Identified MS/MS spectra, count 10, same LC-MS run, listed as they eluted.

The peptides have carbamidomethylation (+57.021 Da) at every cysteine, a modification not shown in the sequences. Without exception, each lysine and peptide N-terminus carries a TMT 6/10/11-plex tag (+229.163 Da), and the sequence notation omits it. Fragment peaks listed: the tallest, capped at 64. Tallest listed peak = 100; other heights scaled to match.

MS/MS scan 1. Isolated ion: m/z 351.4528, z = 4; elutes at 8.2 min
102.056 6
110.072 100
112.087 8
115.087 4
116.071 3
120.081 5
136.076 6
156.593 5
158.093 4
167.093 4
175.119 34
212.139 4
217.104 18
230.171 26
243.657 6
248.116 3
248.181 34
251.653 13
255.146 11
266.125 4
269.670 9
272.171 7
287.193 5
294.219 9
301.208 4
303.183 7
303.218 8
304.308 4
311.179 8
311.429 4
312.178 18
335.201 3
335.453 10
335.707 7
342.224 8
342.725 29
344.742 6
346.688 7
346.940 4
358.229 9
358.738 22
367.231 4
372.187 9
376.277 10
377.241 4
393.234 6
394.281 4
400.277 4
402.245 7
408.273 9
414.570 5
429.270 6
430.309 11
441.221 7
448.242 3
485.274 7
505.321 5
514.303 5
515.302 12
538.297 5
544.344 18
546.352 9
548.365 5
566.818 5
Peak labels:
102.056	imm(E)
110.072	imm(H)
112.087	imm(R-NH3)
156.593	y2++
158.093	y1-NH3
175.119	y1
230.171	whole tag
294.219	b1++
312.178	y2
335.453	parent-CH4SO++++
335.707	parent-CH4SO++++ M+1
358.738	b2++
408.273	b3++
441.221	y3
Proposed peptides: {"KEVM[Oxidation]EHR": 0.98}
Elemental formula: C54[13C]8H105N15[15N]2O17S
Error: +1.2 ppm
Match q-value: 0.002

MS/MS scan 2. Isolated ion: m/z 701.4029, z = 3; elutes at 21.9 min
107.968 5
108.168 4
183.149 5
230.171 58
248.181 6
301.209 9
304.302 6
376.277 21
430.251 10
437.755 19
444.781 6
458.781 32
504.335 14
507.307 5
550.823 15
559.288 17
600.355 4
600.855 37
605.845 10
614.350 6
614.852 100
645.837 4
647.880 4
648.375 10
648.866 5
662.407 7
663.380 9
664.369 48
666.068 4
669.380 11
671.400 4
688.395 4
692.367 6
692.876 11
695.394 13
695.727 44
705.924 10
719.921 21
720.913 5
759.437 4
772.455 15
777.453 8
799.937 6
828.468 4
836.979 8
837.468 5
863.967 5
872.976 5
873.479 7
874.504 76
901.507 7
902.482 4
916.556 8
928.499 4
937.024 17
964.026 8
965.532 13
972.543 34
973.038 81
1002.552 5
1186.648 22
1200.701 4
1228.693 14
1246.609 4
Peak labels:
230.171	whole tag
301.209	b1
376.277	y1
430.251	b2
437.755	y5++
458.781	b4++
504.335	y2
507.307	b5++
550.823	b6++
559.288	b3
605.845	b7-H2O++
614.852	b7++
663.380	b8++
664.369	y3
695.394	parent-H2O+++
695.727	parent-NH3+++
719.921	b9++
759.437	y4-H2O
772.455	y9++
777.453	y4
799.937	b10++
828.468	y10-NH3++
836.979	y10++
863.967	b11++
874.504	y5
901.507	y11++
916.556	b4
1002.552	y6
1186.648	y8
1200.701	a7
1228.693	b7
Proposed peptides: {"AEEKPSQPICQK": 0.99}
Elemental formula: C83[13C]12H159N20[15N]3O27S
Error: +2.8 ppm
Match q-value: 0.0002
From protein: Transducin beta-like protein 2 (Tbl2, A6J0E6)

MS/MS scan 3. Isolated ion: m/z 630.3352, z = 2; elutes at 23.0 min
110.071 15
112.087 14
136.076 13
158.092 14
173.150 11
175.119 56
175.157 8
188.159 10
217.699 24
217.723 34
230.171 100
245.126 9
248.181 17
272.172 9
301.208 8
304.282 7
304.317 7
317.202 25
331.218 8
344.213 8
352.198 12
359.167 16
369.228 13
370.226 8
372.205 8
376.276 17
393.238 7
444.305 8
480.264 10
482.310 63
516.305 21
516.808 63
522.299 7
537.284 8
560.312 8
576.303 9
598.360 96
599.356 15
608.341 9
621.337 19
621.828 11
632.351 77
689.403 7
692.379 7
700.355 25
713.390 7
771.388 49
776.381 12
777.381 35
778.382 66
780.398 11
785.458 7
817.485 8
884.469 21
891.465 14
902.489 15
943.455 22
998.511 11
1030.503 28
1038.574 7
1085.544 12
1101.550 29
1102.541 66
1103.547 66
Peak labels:
112.087	imm(R-NH3)
136.076	imm(Y)
158.092	y1-NH3
175.119	y1
230.171	whole tag
245.126	y2-NH3
317.202	b1
359.167	y3-NH3
480.264	b2
537.284	b3
560.312	y5
621.337	parent-H2O++
621.828	parent-NH3++
700.355	b4
771.388	b5
780.398	y7
884.469	b6
943.455	y8
998.511	b7
1085.544	b8
Proposed peptides: {"SYGYAINSR": 0.99}
Elemental formula: C53[13C]4H87N14[15N]O17
Error: +3.9 ppm
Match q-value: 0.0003

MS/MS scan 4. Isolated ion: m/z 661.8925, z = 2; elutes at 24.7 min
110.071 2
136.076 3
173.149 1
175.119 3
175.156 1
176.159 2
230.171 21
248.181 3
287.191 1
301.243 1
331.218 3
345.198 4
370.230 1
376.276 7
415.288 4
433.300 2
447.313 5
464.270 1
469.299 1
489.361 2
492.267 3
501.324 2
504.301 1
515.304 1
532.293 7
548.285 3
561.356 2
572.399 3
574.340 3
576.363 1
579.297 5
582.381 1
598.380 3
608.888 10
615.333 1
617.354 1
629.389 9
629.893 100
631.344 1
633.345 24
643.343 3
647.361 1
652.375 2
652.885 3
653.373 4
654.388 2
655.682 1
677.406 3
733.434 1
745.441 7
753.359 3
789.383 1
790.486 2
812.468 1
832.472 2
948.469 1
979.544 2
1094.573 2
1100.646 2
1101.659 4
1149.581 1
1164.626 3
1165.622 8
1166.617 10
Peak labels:
230.171	whole tag
287.191	b1
370.230	b2-CH4SO
376.276	y1
447.313	y2
469.299	b3-CH4SO
576.363	y3
582.381	b4-CH4SO
629.893	parent-CH4SO++
652.885	parent-H2O++
653.373	parent-NH3++
677.406	y4
790.486	y5
812.468	b6-CH4SO
Proposed peptides: {"GM[Oxidation]VITEAK": 0.90}
Elemental formula: C52[13C]8H105N11[15N]2O17S
Error: +1.8 ppm
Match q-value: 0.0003
From protein: Golgin subfamily A member 4 (Golga4, Q5U4E6)
Likely interfering peptide: DFSPSNAK, 2+, precursor 662.37. Ions: b2 492.267, y3 561.356, b3 579.297, y5 745.441, y6 832.472, b7 948.469, y7 979.544

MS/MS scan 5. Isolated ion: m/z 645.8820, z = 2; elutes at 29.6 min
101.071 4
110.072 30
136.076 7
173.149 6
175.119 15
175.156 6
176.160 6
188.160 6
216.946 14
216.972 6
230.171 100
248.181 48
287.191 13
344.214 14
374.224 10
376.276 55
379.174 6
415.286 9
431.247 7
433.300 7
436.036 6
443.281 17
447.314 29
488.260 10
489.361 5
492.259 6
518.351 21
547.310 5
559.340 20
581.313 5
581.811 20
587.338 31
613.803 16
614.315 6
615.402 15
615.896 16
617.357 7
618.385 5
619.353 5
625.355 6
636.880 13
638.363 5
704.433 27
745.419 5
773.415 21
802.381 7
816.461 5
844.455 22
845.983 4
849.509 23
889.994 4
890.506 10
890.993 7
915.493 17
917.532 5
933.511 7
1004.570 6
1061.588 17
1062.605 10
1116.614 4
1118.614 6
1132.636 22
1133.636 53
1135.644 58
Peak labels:
230.171	whole tag
287.191	b1
374.224	b2
376.276	y1
431.247	b3
447.314	y2
488.260	b4
518.351	y3
559.340	a5
587.338	b5
636.880	parent-H2O++
704.433	y4
745.419	a6
773.415	b6
816.461	a7
844.455	b7
915.493	b8
917.532	y7
1004.570	y8
Proposed peptides: {"GSGGVWAAK": 0.99}
Elemental formula: C53[13C]8H97N13[15N]2O15
Error: -0.2 ppm
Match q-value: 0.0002
From protein: Hermansky-Pudlak syndrome 5 protein homolog (Saa4, Q7TMC3)

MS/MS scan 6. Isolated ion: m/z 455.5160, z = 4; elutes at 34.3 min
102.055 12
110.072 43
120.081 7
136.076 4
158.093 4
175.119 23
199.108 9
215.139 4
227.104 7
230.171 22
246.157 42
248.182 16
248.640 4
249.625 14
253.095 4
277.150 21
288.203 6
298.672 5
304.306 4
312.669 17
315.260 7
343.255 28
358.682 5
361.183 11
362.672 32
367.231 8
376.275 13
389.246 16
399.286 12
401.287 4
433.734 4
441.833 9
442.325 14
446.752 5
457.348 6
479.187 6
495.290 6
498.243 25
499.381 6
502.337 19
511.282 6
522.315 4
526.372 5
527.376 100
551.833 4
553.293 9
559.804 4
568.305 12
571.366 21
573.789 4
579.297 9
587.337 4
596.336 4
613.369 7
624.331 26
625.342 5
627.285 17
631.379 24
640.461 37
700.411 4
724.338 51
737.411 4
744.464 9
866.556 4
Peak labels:
102.055	imm(E)
110.072	imm(H)
158.093	y1-NH3
175.119	y1
230.171	whole tag
288.203	y2
315.260	a1
343.255	b1
389.246	y6++
442.325	b2
511.282	y8++
522.315	y4
568.305	y9++
571.366	b3
Proposed peptides: {"LVELNEDVRPHIR": 0.99}
Elemental formula: C77[13C]4H136N23[15N]O23
Error: +1.9 ppm
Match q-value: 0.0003
From protein: CTD small phosphatase-like protein 2 (Ctdspl2, Q5XIK8)

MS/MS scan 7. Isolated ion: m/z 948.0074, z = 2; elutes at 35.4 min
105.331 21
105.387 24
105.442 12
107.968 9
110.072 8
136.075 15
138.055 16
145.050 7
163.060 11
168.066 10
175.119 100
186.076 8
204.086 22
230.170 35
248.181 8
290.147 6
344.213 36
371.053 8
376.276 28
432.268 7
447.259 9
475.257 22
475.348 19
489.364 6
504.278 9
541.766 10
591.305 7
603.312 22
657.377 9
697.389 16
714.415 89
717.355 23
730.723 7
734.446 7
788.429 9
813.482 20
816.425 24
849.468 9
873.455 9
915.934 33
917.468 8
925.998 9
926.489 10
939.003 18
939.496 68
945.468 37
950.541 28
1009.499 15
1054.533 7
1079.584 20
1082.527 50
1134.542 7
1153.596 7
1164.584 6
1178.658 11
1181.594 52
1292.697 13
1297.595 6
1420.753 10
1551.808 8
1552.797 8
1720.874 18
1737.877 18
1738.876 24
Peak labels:
110.072	imm(H)
175.119	y1
230.170	whole tag
290.147	y2
344.213	b1
447.259	a2
475.257	b2
504.278	y4
541.766	b7++
591.305	b8++
603.312	b3
697.389	y6-NH3
714.415	y6
717.355	b4
788.429	a5
813.482	y7
816.425	b5
917.468	a6
939.003	parent-H2O++
939.496	parent-NH3++
945.468	b6
950.541	y8
1054.533	a7
1079.584	y9
1082.527	b7
1153.596	a8
1178.658	y10
1181.594	b8
1292.697	y11
1420.753	y12
1551.808	y13
Proposed peptides: {"NMQNVEHVPLTLDR": 0.99}
Elemental formula: C78[13C]4H136N23[15N]O25S
Error: +3.6 ppm
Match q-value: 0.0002
From protein: Proteasome subunit beta type-1 (Psmb1, P18421)

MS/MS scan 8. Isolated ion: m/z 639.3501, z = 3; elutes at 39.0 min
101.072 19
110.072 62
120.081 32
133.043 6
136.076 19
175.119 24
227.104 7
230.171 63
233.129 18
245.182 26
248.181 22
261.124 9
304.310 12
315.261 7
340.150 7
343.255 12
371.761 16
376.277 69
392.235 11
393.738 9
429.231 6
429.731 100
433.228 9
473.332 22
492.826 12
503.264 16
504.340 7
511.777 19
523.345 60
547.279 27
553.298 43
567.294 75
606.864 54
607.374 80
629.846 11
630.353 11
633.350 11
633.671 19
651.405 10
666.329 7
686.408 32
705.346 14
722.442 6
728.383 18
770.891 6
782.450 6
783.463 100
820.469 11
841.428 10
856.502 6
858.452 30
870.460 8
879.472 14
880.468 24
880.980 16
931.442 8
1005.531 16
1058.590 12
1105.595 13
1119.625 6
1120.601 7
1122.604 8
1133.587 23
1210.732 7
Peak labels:
101.072	imm(Q)
120.081	imm(F)
136.076	imm(Y)
230.171	whole tag
233.129	internal PY-CO
261.124	internal PY
376.277	y1
392.235	y4++
429.731	b5++
503.264	b6++
523.345	y2
567.294	b7++
633.350	parent-H2O+++
633.671	parent-NH3+++
686.408	y3
770.891	b10++
783.463	y4
841.428	b5-NH3
858.452	b5
1005.531	b6
1058.590	y6
1133.587	b7
Proposed peptides: {"REVEDFQPYFK": 0.99}
Elemental formula: C84[13C]8H136N18[15N]2O24
Error: +2.0 ppm
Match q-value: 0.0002

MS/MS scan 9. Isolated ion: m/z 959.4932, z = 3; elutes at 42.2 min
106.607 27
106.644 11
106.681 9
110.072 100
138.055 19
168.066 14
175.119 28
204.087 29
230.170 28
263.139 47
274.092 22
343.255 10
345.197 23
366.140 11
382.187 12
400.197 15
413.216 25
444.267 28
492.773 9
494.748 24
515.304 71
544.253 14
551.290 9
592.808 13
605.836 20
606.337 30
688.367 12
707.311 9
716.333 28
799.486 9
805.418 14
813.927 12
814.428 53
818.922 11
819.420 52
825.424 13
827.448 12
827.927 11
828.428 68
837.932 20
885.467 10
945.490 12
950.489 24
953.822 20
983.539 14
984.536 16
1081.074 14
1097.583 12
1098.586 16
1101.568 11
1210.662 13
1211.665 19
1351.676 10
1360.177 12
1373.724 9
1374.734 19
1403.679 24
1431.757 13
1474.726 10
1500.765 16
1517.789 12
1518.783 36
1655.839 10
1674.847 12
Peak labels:
110.072	imm(H)
175.119	y1
230.170	whole tag
343.255	b1
413.216	b5++
494.748	b6++
551.290	b7++
592.808	b8-H2O++
688.367	b4
716.333	y7
825.424	b5
837.932	y13++
953.822	parent-NH3+++
1081.074	b14++
1101.568	b7
1351.676	b20++
1674.847	y13
Proposed peptides: {"ICANHYITPMMELKPNAGSDR": 0.90}
Elemental formula: C118[13C]8H204N32[15N]2O36S3
Error: +1.0 ppm
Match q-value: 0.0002
From protein: RAN binding protein 1 (Ranbp1, D4A2G9)

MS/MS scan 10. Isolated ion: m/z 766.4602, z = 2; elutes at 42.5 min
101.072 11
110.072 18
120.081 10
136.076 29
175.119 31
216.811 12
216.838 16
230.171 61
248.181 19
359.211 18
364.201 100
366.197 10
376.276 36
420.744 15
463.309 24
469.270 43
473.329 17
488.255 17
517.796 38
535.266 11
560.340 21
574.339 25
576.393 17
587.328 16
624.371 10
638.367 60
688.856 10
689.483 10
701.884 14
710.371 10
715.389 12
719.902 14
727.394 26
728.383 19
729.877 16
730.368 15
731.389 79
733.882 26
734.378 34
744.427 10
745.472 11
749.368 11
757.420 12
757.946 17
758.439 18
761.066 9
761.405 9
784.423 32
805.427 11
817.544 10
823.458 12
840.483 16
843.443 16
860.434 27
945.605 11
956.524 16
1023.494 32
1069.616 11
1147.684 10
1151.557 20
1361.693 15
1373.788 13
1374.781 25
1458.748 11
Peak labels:
101.072	imm(Q)
230.171	whole tag
359.211	b1
376.276	y1
463.309	y2
488.255	b2
576.393	y3
587.328	b3
689.483	y4
715.389	b4
757.946	parent-NH3++
817.544	y5
843.443	b5
945.605	y6
956.524	b6
1069.616	b7
Proposed peptides: {"EEVQQLLSK": 0.99}
Elemental formula: C62[13C]8H120N14[15N]2O21
Error: +2.3 ppm
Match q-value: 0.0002
Likely interfering peptide: ERPDLPPIQYEPVLCSR, 3+, precursor 766.74. Ions: y1 175.119, y4 535.266, b4 727.394, y6 731.389, b5 840.483, y7 860.434, y8 1023.494, y9 1151.557, y11 1361.693, y12 1458.748

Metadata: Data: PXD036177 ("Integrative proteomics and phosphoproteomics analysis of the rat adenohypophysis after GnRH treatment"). Species: Rattus norvegicus. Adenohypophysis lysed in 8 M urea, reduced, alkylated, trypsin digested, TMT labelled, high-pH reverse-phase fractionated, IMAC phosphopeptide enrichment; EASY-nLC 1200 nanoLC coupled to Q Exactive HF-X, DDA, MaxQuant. Recorded for this sample: material: adenohypophysis; multiplexed conditions: negative control and GnRH (gonadorelin) treated. The peptides come from proteins digested with trypsin. MS/MS fragmentation: HCD.